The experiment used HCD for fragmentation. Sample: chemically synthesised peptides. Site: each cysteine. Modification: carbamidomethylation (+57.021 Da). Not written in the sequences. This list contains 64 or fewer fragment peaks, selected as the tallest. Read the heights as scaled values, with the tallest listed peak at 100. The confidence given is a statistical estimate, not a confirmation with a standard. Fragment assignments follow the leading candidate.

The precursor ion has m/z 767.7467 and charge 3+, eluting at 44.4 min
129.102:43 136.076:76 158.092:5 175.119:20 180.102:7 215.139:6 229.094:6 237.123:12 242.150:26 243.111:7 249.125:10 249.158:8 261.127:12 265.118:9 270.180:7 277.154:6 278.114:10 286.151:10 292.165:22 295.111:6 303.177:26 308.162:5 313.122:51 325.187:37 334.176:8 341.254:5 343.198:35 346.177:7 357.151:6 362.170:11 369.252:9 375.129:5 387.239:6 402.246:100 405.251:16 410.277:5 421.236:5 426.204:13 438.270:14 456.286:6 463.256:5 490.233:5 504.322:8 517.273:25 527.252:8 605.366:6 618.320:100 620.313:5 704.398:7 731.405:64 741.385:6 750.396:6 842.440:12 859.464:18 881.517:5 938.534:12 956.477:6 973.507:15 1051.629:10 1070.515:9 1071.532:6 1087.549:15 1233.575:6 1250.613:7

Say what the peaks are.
[(175.12, "y1"), (303.18, "y3"), (402.25, "y4"), (517.27, "y5"), (618.32, "y6"), (731.41, "y7"), (859.46, "y8"), (973.51, "y9"), (1087.55, "y10"), (1250.61, "y11"), (292.17, "b2"), (405.25, "b3"), (504.32, "b4"), (605.37, "b5"), (881.52, "b7"), (938.53, "b8"), (1051.63, "b9"), (158.09, "y1-NH3"), (286.15, "y3-NH3"), (842.44, "y8-NH3"), (956.48, "y9-NH3"), (1070.52, "y10-NH3"), (387.24, "b3-H2O"), (215.14, "int(IT)"), (229.09, "int(NN)"), (237.12, "int(TY-CO)"), (242.15, "int(QI)"), (243.11, "int(NQ)"), (249.16, "int(YL-CO)"), (265.12, "int(TY)"), (277.15, "int(YL)"), (278.11, "int(YN)"), (325.19, "int(QIT-H2O)"), (334.18, "int(YLG)"), (341.25, "int(KIV)"), (343.20, "int(QIT)"), (357.15, "int(NNQ)"), (136.08, "Y immonium")]

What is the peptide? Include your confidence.
#1 YKIVTYLGLYNNQITDVGAR, probability 0.99

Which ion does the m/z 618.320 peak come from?
What appears at m/z 618.320 is y6, namely the last 6 residues (TDVGAR), charge 1+.

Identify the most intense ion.
The peak at m/z 402.246 is the ion y4, which here means the last 4 residues (VGAR), charge 1+.

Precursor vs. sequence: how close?
Calculated m/z: 767.7461; error: +0.8 ppm.